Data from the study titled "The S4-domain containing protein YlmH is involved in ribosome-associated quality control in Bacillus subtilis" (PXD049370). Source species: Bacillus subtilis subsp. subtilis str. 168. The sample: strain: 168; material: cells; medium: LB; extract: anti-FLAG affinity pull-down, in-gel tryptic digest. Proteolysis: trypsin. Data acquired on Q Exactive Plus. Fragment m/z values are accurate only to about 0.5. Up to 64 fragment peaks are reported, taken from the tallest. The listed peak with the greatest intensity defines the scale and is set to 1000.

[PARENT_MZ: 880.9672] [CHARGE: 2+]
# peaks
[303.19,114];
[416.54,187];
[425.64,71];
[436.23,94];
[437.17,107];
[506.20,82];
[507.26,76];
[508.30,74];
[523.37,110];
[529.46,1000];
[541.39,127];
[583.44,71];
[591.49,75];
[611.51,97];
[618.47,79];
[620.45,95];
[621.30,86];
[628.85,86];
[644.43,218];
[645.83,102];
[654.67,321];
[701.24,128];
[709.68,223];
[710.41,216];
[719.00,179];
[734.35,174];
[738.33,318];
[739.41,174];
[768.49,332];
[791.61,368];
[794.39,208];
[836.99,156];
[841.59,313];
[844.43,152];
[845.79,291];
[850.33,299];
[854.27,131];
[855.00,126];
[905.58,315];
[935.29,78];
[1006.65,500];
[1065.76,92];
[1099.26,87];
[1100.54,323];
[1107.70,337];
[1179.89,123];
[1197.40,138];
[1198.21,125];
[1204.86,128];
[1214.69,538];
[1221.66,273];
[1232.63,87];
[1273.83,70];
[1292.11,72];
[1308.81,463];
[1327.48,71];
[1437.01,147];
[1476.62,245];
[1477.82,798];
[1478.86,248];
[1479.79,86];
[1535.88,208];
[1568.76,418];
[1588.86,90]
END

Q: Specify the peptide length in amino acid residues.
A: A total of 15 residues.

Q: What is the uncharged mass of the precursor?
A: 1759.920 Da, calculated as (m/z − 1.00728) × 2.

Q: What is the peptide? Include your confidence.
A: QPVQSNTTNFDILKR (very high, 99%)

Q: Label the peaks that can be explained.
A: 303.19 -> y2 | 416.54 -> y3 | 529.46 -> y4 | 644.43 -> y5 | 791.61 -> y6 | 905.58 -> y7 | 1006.65 -> y8 | 1107.70 -> y9 | 1221.66 -> y10 | 611.51 -> y10^2 | 1308.81 -> y11 | 719.00 -> y12^2 | 1535.88 -> y13 | 768.49 -> y13^2 | 1232.63 -> b11 | 436.23 -> b4-17 | 523.37 -> b5-17 | 1100.54 -> b10-17 | 1214.69 -> b11-18

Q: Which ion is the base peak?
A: That's y4 at m/z 529.46, in other words the last 4 residues (ILKR), charge 1+.

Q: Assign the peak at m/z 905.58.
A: It is y7 at m/z 905.58: the last 7 residues (NFDILKR), charge 1+.

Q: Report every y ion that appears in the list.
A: y2, y3, y4, y5, y6, y7, y8, y9, y10, y11, y12 and y13.